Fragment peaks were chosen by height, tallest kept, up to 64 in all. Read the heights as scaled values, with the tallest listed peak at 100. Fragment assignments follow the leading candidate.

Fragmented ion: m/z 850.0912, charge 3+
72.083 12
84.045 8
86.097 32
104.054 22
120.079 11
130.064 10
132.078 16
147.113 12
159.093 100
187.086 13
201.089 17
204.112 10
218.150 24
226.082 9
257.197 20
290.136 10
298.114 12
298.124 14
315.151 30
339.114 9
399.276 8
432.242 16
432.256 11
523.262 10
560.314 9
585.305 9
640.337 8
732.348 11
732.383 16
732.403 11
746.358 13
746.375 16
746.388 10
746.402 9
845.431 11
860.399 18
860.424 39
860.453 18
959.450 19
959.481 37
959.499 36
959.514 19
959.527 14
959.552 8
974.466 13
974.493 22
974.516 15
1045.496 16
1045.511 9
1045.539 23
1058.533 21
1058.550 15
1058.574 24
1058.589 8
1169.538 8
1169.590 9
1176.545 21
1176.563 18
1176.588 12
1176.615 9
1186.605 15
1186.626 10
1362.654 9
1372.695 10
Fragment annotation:
- 147.11: y1
- 218.15: y2
- 432.24: y4
- 560.31: y5
- 746.39: y6
- 860.42: y7
- 959.50: y8
- 1058.57: y9
- 1186.63: y10
- 1372.70: y11
- 585.31: b5
- 974.49: b8
- 1045.54: b9
- 523.26: b9 2+
- 1176.56: b10
- 1362.65: b11
- 1169.59: y10-NH3
- 226.08: b2-NH3
- 201.09: int EA
- 72.08: immonium V
- 84.05: immonium E-H2O
- 86.10: immonium L/I
- 104.05: immonium M
- 120.08: immonium F
- 159.09: immonium W
ID: NQKVDFIEAMWQVVNWQDVAK
ID confidence: secure
Mods: none; Elemental formula: C116H174N30O33S; Precursor error: -2.5 ppm; Backbone bonds with an ion: 13 of 20; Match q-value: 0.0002; Precursor neutral mass: 2547.252 Da; Residues whose order the peaks leave open: N1-D5, F6-E8, D18-V19

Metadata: The biological source of the sample is Streptomyces globisporus. Mycelium sonicated in ammonium bicarbonate, TCA/acetone precipitation, DTT reduction, iodoacetamide alkylation, trypsin/LysC digestion; microflow C18 LC (90 min gradient) on a TripleTOF 5600, positive ESI, data-dependent acquisition. Experimental condition: material: mycelium; setting: rhizosphere isolate of wild medicinal plants; medium: ISP-4 broth; time: 3 days growth; extract: intracellular proteins, tryptic digest. Peptides were produced with trypsin as the protease. MS/MS acquired on TripleTOF 5600.